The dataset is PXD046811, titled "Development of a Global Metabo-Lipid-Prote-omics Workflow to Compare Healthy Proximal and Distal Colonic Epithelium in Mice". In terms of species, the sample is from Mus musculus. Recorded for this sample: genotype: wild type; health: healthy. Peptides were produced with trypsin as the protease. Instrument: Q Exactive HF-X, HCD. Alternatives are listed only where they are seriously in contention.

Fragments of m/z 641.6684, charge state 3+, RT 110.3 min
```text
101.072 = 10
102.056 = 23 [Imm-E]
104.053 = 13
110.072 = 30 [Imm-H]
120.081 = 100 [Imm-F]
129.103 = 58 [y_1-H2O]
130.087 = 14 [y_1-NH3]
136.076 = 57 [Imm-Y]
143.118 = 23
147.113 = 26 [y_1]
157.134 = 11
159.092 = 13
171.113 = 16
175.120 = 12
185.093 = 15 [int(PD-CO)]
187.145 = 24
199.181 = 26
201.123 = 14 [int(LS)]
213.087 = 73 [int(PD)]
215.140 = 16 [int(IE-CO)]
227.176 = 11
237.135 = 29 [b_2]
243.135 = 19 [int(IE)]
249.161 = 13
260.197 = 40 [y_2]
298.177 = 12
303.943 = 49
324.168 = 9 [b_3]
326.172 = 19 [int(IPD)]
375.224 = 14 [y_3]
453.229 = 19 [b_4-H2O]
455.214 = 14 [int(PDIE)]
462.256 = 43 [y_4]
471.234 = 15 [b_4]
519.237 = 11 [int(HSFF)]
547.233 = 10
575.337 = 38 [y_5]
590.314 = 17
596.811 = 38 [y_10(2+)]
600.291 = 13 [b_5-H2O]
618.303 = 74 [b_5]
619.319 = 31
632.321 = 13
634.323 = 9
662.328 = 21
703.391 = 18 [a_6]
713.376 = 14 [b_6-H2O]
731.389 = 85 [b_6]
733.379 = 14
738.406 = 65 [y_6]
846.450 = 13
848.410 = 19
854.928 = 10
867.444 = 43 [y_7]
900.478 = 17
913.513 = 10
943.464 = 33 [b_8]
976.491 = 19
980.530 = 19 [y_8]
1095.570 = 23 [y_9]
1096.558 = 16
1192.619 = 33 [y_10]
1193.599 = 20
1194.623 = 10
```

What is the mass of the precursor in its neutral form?
M = (m/z − 1.00728) × 3 = 1921.983 Da.

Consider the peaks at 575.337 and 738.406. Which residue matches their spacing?
Spacing 163.069 -> tyrosine (Y), residue mass 163.063.

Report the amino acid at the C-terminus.
K, lysine.

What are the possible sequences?
1) VHSFFIPDIEYLSDLK (prob. 99%)

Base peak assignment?
Ion: Imm-F. m/z: 120.081. Corresponds to the immonium ion of phenylalanine.

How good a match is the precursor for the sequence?
Calculated m/z: 641.6681; error: +0.4 ppm.